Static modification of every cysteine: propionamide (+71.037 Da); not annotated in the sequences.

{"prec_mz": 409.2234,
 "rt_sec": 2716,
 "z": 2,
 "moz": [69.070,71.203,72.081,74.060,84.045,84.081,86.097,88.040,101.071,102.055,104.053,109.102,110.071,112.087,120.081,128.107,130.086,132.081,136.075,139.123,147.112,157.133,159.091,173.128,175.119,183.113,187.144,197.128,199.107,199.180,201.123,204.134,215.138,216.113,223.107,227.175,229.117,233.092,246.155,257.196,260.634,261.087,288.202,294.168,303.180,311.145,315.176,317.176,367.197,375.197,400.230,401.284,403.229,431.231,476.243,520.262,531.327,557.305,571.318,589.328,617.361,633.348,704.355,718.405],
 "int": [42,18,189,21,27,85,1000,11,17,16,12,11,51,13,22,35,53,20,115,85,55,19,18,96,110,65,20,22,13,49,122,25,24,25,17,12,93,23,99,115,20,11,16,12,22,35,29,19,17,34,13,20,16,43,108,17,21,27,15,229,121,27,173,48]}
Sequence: IDLTEAR, probability 0.85 / LDLTEAR, probability 0.10
Mods: none
Monoisotopic mass: 816.4341 Da
Error: -2.3 ppm
Bond coverage: 6 of 6
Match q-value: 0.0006
Precursor neutral mass: 816.432 Da
Identified fragments, assuming the first:
- y1+ +R, 175.119
- y2+ +A, 246.155
- y3+ +E, 375.197
- y4+ +T, 476.243
- y5+ +L, 589.328
- y6+ +D, 704.355
- b2+ +ID, 229.117
- y5-H2O+, 571.318
- a2+, 201.123
- internal LT-CO, 187.144
- internal LT-H2O, 197.128
- internal LT, 215.138
- imm T, 74.060
- imm E-H2O, 84.045
- imm L/I, 86.097
- imm D, 88.040
- imm E, 102.055
- imm R-NH3, 112.087

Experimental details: The biological source of the sample is Homo sapiens. Sample details: strain: SH-SY5Y; material: cell lysate tryptic digest (pooled, untreated cells); treatment: none (unconverted control digest); dose: none. Digestion enzyme: trypsin. The peptides were measured on Q Exactive.